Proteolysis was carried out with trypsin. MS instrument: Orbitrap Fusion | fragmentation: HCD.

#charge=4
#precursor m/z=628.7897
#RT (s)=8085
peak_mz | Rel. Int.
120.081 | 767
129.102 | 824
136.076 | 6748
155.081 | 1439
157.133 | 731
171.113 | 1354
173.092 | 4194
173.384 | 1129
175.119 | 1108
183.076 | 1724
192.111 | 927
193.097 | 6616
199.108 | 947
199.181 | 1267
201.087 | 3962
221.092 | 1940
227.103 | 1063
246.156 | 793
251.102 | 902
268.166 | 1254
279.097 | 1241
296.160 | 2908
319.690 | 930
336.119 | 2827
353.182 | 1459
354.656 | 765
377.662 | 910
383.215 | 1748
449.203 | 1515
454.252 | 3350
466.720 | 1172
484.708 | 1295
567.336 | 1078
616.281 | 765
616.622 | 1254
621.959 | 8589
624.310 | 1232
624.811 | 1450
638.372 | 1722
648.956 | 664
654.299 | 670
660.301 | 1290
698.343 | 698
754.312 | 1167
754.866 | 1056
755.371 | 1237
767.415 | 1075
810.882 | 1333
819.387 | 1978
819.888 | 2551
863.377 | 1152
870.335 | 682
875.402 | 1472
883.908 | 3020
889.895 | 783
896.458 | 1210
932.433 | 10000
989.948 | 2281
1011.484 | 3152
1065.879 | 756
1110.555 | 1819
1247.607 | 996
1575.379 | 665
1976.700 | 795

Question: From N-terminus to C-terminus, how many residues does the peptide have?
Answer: The peptide is 22 residues long.

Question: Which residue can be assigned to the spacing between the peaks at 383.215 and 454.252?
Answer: Peak-to-peak difference 71.037; matches alanine (A), residue mass 71.037.

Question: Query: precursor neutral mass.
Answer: 2511.130 Da, calculated as (m/z − 1.00728) × 4.

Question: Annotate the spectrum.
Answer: 175.119 y1 +R | 246.156 y2 +A | 383.215 y3 +H | 192.111 y3^2 | 454.252 y4 +A | 567.336 y5 +L | 638.372 y6 +A | 319.690 y6^2 | 767.415 y7 +E | 896.458 y8 +E | 1011.484 y9 +D | 1110.555 y10 +V | 1247.607 y11 +H | 624.310 y11^2 | 754.866 y13^2 +NF | 819.387 y14^2 +E | 883.908 y15^2 +E | 932.433 y16^2 +P | 621.959 y16^3 | 989.948 y17^2 +D | 660.301 y17^3 | 201.087 b2 +EA | 875.402 y15-NH3^2 | 183.076 b2-H2O | 296.160 b3-H2O | 353.182 b4-H2O | 173.092 a2 | 171.113 internal-LG | 193.097 internal-GY-CO | 199.108 internal-PE-CO | 221.092 internal-GY | 227.103 internal-PE | 251.102 internal-YD-CO | 279.097 internal-YD | 336.119 internal-GYD | 449.203 internal-LGYD | 754.312 internal-PEENFH | 120.081 imm. F | 136.076 imm. Y | 624.811 y11^2 isotope | 755.371 y13^2 isotope | 819.888 y14^2 isotope

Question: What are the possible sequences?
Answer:
- EALGYDPEENFHVDEEALAHAR (confidence 99%)

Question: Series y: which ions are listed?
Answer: y1, y2, y3, y4, y5, y6, y7, y8, y9, y10, y11, y13, y14, y15, y16 and y17.

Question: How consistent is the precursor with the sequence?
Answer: From the calculated m/z, 628.7898, an error of -0.2 ppm follows.

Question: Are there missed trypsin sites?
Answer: Zero missed sites.